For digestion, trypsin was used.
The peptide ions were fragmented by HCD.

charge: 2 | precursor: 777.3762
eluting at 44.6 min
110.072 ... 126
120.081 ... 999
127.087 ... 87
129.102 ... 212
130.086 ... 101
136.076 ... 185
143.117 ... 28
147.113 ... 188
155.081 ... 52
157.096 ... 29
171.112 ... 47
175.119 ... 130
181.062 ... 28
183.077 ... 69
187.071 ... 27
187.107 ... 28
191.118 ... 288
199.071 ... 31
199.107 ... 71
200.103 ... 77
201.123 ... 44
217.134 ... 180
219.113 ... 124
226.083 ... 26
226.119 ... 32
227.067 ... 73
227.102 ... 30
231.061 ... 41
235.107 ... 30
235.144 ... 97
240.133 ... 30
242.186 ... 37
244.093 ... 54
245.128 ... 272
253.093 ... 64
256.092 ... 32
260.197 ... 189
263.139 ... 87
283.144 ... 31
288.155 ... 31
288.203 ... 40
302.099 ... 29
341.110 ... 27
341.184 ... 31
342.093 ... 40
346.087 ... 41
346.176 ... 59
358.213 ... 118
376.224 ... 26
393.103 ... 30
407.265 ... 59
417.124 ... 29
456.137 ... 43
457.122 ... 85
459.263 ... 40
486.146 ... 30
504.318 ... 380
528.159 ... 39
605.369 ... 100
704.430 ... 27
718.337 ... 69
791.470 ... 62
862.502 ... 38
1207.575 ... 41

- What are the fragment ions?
  Imm-F = 120.08, y1-H2O = 129.10, y1-NH3 = 130.09, y1 = 147.11, internal-TP-CO = 171.11, internal-DA = 187.07, internal-SV = 187.11, a2 = 191.12, internal-TP = 199.11, internal-AQ = 200.10, internal-VT = 201.12, internal-PF-CO = 217.13, b2 = 219.11, internal-DD = 231.06, y2-H2O = 242.19, internal-QD = 244.09, internal-PF = 245.13, y2 = 260.20, internal-SVT = 288.16, internal-DDA = 302.10, internal-DDD = 346.09, internal-TPF = 346.18, internal-PFL = 358.21, y3 = 407.27, internal-DDDA = 417.12, internal-TPFL = 459.26, y4 = 504.32, y5 = 605.37, y6 = 704.43, y7 = 791.47, y8 = 862.50, y11 = 1207.58

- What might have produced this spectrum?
  FAQDDDASVTPFLK
Assignment confidence: 99%

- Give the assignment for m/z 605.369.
  The signal at m/z 605.369 is annotated y5: the last 5 residues (TPFLK), charge 1+.

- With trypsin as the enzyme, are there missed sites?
  No missed sites.

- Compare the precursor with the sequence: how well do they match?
  Expected m/z 777.3777; deviation -2.0 ppm.

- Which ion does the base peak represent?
  m/z 120.081 is identified as Imm-F, representing the immonium ion of phenylalanine.